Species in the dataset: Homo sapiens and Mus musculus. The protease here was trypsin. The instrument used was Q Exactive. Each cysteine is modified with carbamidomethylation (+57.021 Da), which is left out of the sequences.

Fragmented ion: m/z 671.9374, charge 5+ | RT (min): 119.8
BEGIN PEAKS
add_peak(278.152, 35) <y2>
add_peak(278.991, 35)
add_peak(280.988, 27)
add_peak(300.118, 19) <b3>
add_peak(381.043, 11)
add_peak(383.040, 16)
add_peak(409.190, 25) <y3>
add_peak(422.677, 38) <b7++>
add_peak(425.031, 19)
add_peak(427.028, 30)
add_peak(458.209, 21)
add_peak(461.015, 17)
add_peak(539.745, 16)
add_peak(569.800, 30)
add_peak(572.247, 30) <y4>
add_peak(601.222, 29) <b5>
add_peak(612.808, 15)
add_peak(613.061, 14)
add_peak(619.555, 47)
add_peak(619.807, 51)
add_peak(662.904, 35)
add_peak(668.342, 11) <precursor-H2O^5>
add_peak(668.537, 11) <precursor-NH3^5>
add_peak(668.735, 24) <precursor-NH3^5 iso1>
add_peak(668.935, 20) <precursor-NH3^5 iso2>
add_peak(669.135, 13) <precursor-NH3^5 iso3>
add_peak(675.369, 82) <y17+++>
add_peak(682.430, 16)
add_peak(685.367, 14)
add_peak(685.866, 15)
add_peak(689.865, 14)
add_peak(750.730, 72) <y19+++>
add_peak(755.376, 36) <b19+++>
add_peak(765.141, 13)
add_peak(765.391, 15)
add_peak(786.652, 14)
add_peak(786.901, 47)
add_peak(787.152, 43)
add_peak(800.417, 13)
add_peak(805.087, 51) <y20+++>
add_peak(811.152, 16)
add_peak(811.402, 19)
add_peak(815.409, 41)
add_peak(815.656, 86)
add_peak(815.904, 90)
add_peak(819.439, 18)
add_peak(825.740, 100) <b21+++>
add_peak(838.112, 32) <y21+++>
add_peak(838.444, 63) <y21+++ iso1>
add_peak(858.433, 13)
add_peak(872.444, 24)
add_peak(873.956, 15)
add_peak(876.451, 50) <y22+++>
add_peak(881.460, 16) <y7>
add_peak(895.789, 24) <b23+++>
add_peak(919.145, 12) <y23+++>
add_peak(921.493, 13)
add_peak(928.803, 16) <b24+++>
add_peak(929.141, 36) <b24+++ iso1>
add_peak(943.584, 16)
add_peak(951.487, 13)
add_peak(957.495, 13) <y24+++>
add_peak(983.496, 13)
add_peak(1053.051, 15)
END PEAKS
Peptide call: PDSWDKDVYPEPPRRTPVQPNPIVYMMK (confidence 0.99)
Modifications: none | Formula: C152H231N39O43S2 | Calculated mass: 3354.6529 Da | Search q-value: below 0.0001